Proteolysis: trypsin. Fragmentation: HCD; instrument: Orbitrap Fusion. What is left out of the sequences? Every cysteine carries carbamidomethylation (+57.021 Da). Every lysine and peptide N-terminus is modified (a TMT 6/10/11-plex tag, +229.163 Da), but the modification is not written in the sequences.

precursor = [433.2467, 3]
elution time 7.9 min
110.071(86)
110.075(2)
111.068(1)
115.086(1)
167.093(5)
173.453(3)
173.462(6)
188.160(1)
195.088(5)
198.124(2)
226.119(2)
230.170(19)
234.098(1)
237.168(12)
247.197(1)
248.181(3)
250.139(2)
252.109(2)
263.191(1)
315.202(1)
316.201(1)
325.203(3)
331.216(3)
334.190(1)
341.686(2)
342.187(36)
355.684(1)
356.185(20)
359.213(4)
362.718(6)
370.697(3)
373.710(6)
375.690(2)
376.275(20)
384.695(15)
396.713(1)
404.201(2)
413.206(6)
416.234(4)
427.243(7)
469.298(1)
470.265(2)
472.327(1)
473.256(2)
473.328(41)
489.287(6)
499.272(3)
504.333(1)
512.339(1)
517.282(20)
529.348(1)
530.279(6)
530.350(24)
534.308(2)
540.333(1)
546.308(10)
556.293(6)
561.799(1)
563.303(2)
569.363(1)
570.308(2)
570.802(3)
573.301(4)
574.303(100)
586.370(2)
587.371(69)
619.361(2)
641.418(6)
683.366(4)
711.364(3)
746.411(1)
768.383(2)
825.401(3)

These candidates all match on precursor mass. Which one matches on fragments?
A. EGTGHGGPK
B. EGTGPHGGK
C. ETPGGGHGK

Chosen: A (EGTGHGGPK). Count of matched b and y ions: 17 for A, 7 for B and 3 for C.

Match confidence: confident, 99%
Labelled peaks: 110.071 [immonium H]; 167.093 [internal-GH-CO]; 195.088 [internal-GH]; 230.170 [whole tag]; 237.168 [y2^2]; 252.109 [internal-GHG]; 331.216 [a1]; 356.185 [b5^2]; 359.213 [b1]; 362.718 [y5^2]; 375.690 [b6-H2O^2]; 376.275 [y1]; 384.695 [b6^2]; 404.201 [b7-H2O^2]; 413.206 [b7^2]; 416.234 [b2]; 427.243 [p-H2O^3]; 470.265 [y8^2]; 473.328 [y2]; 489.287 [a3]; 499.272 [b3-H2O]; 512.339 [y3-H2O]; 517.282 [b3]; 530.350 [y3]; 546.308 [a4]; 556.293 [b4-H2O]; 569.363 [y4-H2O]; 574.303 [b4]; 587.371 [y4]; 683.366 [a5]; 711.364 [b5]; 768.383 [b6]; 825.401 [b7]